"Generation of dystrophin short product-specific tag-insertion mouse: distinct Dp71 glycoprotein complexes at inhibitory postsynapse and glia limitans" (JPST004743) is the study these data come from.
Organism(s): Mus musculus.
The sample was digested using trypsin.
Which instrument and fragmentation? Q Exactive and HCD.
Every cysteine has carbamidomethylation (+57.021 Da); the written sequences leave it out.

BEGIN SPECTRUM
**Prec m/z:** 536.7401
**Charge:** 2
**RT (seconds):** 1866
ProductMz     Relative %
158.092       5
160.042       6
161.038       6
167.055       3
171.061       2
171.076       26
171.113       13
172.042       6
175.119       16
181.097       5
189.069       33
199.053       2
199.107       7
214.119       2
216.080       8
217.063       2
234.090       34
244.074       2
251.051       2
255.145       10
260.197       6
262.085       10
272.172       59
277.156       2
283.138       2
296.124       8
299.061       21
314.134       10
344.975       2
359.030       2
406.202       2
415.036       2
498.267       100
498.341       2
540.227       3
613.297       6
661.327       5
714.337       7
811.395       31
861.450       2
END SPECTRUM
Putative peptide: CTPTDPEPR
Reliability: confident
Formula: C43H69N13O17S; Intensity explained: 69%; Backbone bonds with an ion: 6 of 8; Protein: Alpha-1-syntrophin (Snta1, Q61234); Location: 220-228; Residues whose order the peaks leave open: C1-T2, P6-E7
Fragment annotation: 498.27 y4 | 272.17 y2 | 234.09 a2 | 811.40 y7 | 175.12 y1 | 171.11 int TP-CO | 314.13 int PTD | 255.15 y2-NH3 | 262.09 b2 | 296.12 int PTD-H2O | 199.11 int TP | 714.34 y6 | 613.30 y5 | 181.10 int TP-H2O | 158.09 y1-NH3 | 540.23 int PTDPE | 244.07 b2-H2O | 406.20 y7++